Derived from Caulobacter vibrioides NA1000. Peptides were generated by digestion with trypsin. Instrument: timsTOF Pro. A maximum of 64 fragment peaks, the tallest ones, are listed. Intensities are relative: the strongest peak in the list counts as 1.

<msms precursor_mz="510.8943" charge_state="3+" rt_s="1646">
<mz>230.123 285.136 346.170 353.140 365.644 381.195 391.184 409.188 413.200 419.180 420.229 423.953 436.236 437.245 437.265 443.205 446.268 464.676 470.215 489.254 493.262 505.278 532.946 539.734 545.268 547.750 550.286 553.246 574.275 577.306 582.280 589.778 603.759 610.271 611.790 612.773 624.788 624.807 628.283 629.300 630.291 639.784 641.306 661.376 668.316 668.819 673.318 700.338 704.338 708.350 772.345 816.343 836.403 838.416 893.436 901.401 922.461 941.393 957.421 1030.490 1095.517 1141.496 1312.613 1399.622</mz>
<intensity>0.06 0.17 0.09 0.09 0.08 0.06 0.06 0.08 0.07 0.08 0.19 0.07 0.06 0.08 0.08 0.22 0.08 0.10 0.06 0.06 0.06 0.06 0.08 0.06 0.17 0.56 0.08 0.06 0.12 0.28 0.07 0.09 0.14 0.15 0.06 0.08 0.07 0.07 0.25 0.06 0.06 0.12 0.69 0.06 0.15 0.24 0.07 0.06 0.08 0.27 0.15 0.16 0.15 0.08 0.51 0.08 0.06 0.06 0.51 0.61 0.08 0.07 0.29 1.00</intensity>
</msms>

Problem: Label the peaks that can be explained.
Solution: 437.25 y3 +YVR; 641.31 y5 +GM(+15.99); 772.35 y6 +M; 957.42 y8 +GQ; 547.75 y9++ +H; 1312.61 y11 +AF; 1399.62 y12 +S; 420.23 y3-NH3; 577.31 y5-CH4SO; 708.35 y6-CH4SO; 836.40 y7-CH4SO; 1030.49 y9-CH4SO; 612.77 y10-NH3++; 419.18 b4-H2O; 443.21 internal SAFH; 470.22 internal FHGQ

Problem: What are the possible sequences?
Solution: MSAFHGQMGM(+15.99)YVR
Certainty: 99%
Other contenders: n/a

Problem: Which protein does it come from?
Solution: Probable glycine dehydrogenase (decarboxylating) subunit 2 (gcvPB, Q9A354), residues 352 to 364.

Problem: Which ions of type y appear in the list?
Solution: y3, y5, y6, y8, y9, y11 and y12.

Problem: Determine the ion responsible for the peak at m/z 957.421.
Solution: What appears at m/z 957.421 is y8, namely the last 8 residues (GQMGMYVR), charge 1+.

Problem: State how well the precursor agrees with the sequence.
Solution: A theoretical m/z of 510.8932 puts the error at +2.2 ppm.